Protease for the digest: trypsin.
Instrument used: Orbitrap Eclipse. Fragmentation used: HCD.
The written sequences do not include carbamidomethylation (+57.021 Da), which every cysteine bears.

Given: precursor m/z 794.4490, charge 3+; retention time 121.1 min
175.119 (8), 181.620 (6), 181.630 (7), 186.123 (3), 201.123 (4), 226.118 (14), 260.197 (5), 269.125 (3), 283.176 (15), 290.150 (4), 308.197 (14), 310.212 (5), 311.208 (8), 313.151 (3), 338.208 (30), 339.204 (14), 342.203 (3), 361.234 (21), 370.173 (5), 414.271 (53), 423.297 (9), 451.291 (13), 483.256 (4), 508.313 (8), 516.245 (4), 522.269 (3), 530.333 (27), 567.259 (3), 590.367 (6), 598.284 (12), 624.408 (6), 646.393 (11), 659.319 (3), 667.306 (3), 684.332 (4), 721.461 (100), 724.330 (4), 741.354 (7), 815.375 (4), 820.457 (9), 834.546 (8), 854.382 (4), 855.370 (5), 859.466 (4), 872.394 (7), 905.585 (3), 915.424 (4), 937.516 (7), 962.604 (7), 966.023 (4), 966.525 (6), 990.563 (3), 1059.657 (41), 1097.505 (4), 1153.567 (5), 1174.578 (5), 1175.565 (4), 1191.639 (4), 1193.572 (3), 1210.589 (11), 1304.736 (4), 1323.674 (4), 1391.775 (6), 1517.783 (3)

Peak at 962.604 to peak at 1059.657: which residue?
The gap amounts to 97.053; the matching residue is proline (P) at residue mass 97.053.

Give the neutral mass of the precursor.
2380.325 Da; that is (m/z − 1.00728) times 3.

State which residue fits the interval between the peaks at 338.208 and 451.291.
Delta = 113.083; match: leucine or isoleucine (L/I) (residue mass 113.084).

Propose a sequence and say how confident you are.
[-17.0265]-QILLGPNTGLSGGMPGALPPLPGKI
ID confidence: high

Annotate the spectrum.
721.461 (y7) | 414.271 (y4) | 1059.657 (y11) | 338.208 (b3) | 530.333 (y11²⁺) | 361.234 (y7²⁺) | 283.176 (int. PGK) | 226.118 (int. PGA) | 308.197 (int. LPP) | 339.204 (int. PGAL) | 451.291 (b4) | 423.297 (a4) | 820.457 (b8) | 834.546 (y8) | 508.313 (b5) | 962.604 (y10) | 937.516 (y20²⁺) | 966.525 (y21²⁺+i) | 590.367 (int. PPLPGK) | 624.408 (y6) | 1391.775 (y15) | 370.173 (int. GPNT) | 310.212 (a3) | 260.197 (y2) | 1304.736 (y14) | 1191.639 (b13) | 966.023 (y21²⁺) | 859.466 (b9-H2O) | 483.256 (int. PNTGL) | 201.123 (int. LS) | 313.151 (int. PNT) | 186.123 (int. GK) | 990.563 (b10) | 269.125 (int. GPN) | 905.585 (y9)

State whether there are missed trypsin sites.
1, after K24.